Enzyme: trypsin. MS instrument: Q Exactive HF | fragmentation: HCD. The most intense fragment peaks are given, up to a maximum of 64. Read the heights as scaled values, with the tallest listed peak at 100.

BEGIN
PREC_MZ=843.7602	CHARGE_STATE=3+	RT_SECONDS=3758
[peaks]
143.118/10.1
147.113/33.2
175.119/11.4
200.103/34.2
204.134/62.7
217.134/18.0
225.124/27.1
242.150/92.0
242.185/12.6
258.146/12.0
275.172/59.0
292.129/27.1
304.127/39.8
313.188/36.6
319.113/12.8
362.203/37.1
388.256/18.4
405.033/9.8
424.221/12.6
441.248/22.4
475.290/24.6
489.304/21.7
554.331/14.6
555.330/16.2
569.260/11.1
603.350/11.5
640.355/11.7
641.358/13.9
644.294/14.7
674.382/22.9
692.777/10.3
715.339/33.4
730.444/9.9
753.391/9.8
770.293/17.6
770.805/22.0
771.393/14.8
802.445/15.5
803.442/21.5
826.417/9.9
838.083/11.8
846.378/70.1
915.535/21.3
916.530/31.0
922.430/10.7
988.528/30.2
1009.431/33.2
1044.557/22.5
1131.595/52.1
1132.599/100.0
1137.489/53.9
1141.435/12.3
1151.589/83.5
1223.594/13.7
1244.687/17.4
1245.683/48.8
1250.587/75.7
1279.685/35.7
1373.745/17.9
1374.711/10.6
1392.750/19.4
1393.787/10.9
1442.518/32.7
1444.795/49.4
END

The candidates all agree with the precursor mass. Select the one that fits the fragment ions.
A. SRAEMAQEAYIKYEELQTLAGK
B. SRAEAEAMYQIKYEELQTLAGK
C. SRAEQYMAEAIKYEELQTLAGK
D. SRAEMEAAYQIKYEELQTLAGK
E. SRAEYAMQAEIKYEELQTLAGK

B. Match counts for b and y ions: 14 for A, 18 for B, 14 for C, 16 for D and 14 for E.

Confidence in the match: 0.99
What each peak is:
y1	147.113
y2	204.134
y3-NH3	258.146
y3	275.172
y4	388.256
y5	489.304
b10++	569.260
y11++	640.355
b6	644.294
b7	715.339
y7	730.444
parent-NH3+++	838.083
b8	846.378
y9	988.528
b9	1009.431
b10	1137.489
y10	1151.589
b11	1250.587
y11	1279.685
y12	1392.750
Looks chimeric with: LQAQLSELQAQLSQK (2+, m/z 842.97): b2 242.150, b3 313.188, y3 362.203, b4 441.248, y4 475.290, b5 554.331, y5 603.350, b6 641.358, y6 674.382, y7 802.445, y10 1131.595, y11 1244.687